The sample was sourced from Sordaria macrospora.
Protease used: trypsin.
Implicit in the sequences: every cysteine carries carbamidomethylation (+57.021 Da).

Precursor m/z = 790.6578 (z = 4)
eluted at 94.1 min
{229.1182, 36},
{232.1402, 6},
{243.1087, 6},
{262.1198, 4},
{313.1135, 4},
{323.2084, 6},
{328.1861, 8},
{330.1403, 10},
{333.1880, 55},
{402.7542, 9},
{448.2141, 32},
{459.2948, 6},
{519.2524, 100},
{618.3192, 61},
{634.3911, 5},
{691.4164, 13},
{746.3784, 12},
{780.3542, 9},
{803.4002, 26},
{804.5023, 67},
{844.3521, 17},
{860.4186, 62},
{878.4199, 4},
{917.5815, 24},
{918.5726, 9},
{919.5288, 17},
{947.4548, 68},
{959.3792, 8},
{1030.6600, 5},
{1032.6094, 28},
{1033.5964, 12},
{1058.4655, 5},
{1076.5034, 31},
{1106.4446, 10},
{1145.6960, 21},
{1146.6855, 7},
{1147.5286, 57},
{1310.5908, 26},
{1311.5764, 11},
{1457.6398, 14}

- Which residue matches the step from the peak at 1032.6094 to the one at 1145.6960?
  The gap is 113.0866, which matches leucine or isoleucine (L/I), residue mass 113.0841.

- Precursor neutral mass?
  Neutral mass = 4 × (m/z − 1.00728) = 3158.602 Da.

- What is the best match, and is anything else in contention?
  DLPPKTPLGLLLDNTNFYAESGGQVADTGR - 0.99

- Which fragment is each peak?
  y2: 232.1402
y3: 333.1880
y4: 448.2141
y5: 519.2524
y6: 618.3192
y7: 746.3784
y8: 803.4002
y9: 860.4186
y10: 947.4548
y11: 1076.5034
y12: 1147.5286
y13: 1310.5908
b2: 229.1182
b9: 919.5288
b10: 1032.6094
b11: 1145.6960
int GGQ: 243.1087
int NF: 262.1198
int PPK: 323.2084
int NTN: 330.1403
int PPKTPL: 634.3911
Apparently also in the isolation window: VEVFFDPM[+15.9949]M[+15.9949]MFR/2 at m/z 790.85, with b3 328.1861, y6 844.3521, y7 959.3792, y8 1106.4446